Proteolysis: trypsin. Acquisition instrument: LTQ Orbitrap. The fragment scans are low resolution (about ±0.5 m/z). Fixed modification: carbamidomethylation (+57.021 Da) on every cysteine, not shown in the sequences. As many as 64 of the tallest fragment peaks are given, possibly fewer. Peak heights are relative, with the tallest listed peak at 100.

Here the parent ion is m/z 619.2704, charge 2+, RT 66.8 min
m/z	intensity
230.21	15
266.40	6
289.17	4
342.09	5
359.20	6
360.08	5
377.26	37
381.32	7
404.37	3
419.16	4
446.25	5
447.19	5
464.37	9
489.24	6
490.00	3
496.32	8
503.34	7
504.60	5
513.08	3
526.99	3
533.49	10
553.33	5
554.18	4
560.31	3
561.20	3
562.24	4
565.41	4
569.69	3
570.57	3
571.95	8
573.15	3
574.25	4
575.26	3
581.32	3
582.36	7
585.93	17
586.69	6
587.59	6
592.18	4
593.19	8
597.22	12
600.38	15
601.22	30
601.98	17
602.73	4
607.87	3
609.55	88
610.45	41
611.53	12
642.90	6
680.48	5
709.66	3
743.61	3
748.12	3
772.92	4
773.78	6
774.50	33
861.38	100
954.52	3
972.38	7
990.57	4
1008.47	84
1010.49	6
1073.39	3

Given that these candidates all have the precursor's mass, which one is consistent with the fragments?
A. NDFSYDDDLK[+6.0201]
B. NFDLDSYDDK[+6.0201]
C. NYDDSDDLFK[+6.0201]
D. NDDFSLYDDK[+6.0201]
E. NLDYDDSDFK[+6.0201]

A
b and y ions that find a matching peak: 13 for A, 5 for B, 2 for C, 5 for D and 2 for E.

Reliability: near certain, 99%
Explained peaks: 230.21 -> b2, 266.40 -> y2, 359.20 -> b3-H2O, 377.26 -> b3, 381.32 -> y3, 446.25 -> b4-H2O, 447.19 -> b4-NH3, 464.37 -> b4, 496.32 -> y4, 774.50 -> y6, 861.38 -> y7, 954.52 -> b8-H2O, 972.38 -> b8, 990.57 -> y8-H2O, 1008.47 -> y8